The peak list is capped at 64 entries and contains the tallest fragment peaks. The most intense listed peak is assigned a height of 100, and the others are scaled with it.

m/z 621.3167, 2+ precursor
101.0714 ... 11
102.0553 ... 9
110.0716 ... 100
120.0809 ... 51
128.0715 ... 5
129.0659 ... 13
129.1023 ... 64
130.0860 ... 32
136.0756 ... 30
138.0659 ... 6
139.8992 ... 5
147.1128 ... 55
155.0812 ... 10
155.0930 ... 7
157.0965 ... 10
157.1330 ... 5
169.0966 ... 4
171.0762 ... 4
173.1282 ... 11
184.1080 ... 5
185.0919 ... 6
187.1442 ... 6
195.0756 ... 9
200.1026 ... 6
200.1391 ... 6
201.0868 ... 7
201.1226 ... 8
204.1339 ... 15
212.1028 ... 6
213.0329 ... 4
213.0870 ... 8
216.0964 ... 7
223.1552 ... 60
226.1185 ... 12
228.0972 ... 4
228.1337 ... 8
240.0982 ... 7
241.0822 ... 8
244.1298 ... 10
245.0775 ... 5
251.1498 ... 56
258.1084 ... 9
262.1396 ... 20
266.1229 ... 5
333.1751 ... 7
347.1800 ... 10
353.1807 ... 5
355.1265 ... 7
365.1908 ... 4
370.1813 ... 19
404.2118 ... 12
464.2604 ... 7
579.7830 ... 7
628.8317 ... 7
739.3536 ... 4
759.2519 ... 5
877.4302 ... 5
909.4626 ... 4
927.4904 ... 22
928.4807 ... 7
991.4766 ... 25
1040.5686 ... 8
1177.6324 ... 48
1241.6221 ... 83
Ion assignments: 101.0714 [immonium Q], 110.0716 [immonium H], 129.1023 [y1-H2O], 130.0860 [y1-NH3], 147.1128 [y1], 200.1391 [int. LN-CO], 223.1552 [a2], 228.1337 [int. LN], 244.1298 [y2-H2O], 251.1498 [b2], 258.1084 [int. AAD], 262.1396 [y2], 333.1751 [y3], 347.1800 [b3-H2O], 365.1908 [b3], 370.1813 [b6(2+)], 404.2118 [y4], 464.2604 [b4], 739.3536 [b6], 877.4302 [y8], 909.4626 [b8], 927.4904 [y9-CH4SO], 991.4766 [y9], 1040.5686 [y10-CH4SO], 1241.6221 [p]
Interpretation: HLNVQM(+15.99)VAADK
Confidence: 0.99
PTMs: oxidation on M6; Molecular formula: C52H88N16O17S; Calculated monoisotopic mass: 1240.6234 Da; Mass error: -3.7 ppm; Bond coverage: 8 of 10; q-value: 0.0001; Neutral mass: 1240.619 Da; Order taken from the database: H1-L2, Q5-M6

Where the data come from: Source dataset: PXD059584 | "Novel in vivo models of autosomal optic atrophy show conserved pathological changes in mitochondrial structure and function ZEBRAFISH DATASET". The sample was prepared from Danio rerio. Sample details: material: larval heads. Digestion enzyme: trypsin. Mass spectrometer used: Q Exactive. Processing: isotope clusters collapsed and converted to charge 1; other peaks left as measured.